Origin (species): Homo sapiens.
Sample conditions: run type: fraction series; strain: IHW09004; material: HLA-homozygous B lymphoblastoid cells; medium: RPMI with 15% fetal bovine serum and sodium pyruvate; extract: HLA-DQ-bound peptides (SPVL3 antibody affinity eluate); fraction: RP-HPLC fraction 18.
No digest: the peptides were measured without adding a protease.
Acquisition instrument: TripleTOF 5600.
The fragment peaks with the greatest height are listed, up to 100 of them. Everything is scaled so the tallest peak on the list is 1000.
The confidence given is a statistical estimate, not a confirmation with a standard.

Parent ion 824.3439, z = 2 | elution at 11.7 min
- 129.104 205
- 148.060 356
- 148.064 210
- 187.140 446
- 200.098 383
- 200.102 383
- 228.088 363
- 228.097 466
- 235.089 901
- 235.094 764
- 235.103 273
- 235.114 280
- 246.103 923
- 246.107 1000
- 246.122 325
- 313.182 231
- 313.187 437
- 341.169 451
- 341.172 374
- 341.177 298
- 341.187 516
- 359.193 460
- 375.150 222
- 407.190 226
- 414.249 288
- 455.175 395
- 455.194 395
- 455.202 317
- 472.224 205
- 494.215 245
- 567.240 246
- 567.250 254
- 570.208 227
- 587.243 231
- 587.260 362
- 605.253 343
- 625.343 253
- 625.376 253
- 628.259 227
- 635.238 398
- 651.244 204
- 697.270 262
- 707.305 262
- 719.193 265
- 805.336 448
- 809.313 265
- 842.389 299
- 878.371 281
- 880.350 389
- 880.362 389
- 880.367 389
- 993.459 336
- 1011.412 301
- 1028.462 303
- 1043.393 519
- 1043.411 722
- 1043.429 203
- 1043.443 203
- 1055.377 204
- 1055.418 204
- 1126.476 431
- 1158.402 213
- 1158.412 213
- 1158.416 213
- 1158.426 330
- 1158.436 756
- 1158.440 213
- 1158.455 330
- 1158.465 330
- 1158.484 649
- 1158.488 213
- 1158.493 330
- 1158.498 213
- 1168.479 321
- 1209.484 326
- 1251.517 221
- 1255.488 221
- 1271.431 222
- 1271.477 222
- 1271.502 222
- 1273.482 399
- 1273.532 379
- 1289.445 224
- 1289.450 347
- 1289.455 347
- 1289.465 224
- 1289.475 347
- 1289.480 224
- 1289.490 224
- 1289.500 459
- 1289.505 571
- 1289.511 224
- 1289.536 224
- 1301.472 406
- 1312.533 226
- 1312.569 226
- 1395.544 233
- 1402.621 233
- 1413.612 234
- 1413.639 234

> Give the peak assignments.
y1 148.060, y2 235.094, y8 880.350, y9 1043.411, y10 1158.440, y11 1289.480, b3 246.107, b4 359.193, b6 605.253, b10 1126.476, b11 1255.488, b11(2+) 628.259, b12 1312.533, b13 1413.612, b13(2+) 707.305, y4-H2O 375.150, y11-H2O 1271.477, b3-H2O 228.097, b4-H2O 341.177, b5-H2O 472.224, b6-H2O 587.243, b13-H2O 1395.544, internal-DYK 407.190

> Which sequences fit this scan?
{"SGTLMDYKDDEGTSE": "almost certain"}

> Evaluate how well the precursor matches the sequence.
m/z (calc) = 824.3382; error = +7.0 ppm.